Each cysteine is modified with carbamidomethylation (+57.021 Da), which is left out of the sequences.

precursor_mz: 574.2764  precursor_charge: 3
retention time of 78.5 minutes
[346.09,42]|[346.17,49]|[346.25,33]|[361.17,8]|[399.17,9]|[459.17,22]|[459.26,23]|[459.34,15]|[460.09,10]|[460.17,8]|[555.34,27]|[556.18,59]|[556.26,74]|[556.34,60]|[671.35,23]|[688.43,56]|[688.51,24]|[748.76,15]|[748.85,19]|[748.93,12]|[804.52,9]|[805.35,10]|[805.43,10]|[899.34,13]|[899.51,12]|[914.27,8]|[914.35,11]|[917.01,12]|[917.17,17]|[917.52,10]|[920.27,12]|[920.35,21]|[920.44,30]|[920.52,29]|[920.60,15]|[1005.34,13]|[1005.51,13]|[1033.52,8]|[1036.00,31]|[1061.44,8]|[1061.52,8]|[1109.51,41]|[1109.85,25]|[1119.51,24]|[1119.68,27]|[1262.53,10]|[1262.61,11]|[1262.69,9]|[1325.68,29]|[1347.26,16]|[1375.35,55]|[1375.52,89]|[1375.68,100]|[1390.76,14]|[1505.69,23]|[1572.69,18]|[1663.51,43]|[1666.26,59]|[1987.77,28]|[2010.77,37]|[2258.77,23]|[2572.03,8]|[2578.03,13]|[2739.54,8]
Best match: YNIGEIDDIDNLGNR [90%]
Formula: C72H113N21O28
Monoisotopic mass: 1719.8064 Da
Intensity explained: 27%
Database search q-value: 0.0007
Protein match: DNA-directed RNA polymerase subunit beta (rpoB, Q6MRX6)
Residues: 474-488
Fragment annotation: 346.17: y3, 459.26: y4, 805.43: b7, 920.44: b8, 1033.52: b9, 1262.61: b11, 1375.68: b12, 555.34: y5-H2O, 556.26: y5-NH3, 671.35: y6-NH3, 899.51: y8-NH3, 688.43: y6 or b12++

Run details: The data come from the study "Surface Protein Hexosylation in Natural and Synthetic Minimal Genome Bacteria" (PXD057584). Species listed for the study: Mycoplasmoides genitalium G37 and Mycoplasma mycoides subsp. capri str. GM12. Sample details: strain: JCVI-Syn3A; material: membrane-enriched cell fraction; genotype: synthetic minimal genome; medium: SP4 medium with 3 mg/mL maltose; time: stationary phase; extract: trypsin/Lys-C digest, C18 cleanup. Protein digestion was performed with trypsin. The measurements were made on LTQ Orbitrap Velos Pro. Fragment tolerance: 0.5 m/z.